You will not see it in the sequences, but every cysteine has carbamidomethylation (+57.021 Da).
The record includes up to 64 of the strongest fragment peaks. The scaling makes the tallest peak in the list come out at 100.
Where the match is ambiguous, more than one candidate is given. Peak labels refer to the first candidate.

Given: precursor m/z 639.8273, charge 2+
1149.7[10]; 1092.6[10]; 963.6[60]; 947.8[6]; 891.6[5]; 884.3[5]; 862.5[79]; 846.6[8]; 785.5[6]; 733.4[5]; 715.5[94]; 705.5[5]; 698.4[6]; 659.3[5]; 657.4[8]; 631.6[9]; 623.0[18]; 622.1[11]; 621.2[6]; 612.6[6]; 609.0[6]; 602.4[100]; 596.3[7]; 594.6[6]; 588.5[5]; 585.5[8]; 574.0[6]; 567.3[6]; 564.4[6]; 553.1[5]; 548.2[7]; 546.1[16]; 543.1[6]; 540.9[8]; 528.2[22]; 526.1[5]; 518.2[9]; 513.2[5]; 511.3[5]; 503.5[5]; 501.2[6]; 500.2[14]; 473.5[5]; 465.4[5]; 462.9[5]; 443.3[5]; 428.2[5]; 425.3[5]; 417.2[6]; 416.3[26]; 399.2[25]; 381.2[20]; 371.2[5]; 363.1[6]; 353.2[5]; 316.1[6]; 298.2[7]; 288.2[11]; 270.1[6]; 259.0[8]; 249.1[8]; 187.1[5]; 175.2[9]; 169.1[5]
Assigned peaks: [(175.2, "y_1+ +R"), (416.3, "y_3+ +QL"), (602.4, "y_4+ +W"), (715.5, "y_5+ +L"), (862.5, "y_6+ +F"), (963.6, "y_7+ +T"), (1092.6, "y_8+ +E"), (1149.7, "y_9+ +G"), (187.1, "b_2+ +EG"), (316.1, "b_3+ +E"), (417.2, "b_4+ +T"), (564.4, "b_5+ +F"), (698.4, "y_5-NH3+"), (169.1, "b_2-H2O+"), (298.2, "b_3-H2O+"), (399.2, "b_4-H2O+"), (659.3, "b_6-H2O+"), (288.2, "a_3+ or y_2+")]
Call: EGETFLWQLR - 99%
Modified residues: none | Elemental formula: C59H87N15O17 | Calculated mass: 1277.6404 Da | Precursor mass error: -0.3 ppm | Intensity explained: 58% | Measured neutral mass: 1277.640 Da

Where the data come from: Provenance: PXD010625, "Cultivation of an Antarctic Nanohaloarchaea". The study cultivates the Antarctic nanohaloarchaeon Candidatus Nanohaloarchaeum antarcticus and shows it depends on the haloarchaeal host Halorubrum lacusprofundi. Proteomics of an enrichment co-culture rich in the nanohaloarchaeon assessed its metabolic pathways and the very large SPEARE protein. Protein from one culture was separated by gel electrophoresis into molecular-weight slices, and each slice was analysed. Cell pellet bead-beaten in RIPA buffer; proteins separated on 3-8% Tris-acetate gel, silver-stained, sliced by size range, reduced, alkylated, trypsin-digested in gel; nanoLC-MS/MS on Orbitrap Fusion Lumos. Conditions of this sample: run type: fraction series; organism: Candidatus Nanohaloarchaeum antarcticus with Halorubrum lacusprofundi (enrichment co-culture); material: cells (whole cell protein extract); extract: SDS-PAGE gel slice, in-gel trypsin digest; fraction: gel slice 95-175 kDa. Digestion of the proteins employed trypsin. The mass spectrometer was Orbitrap Fusion Lumos. Fragment m/z values are accurate only to about 0.5.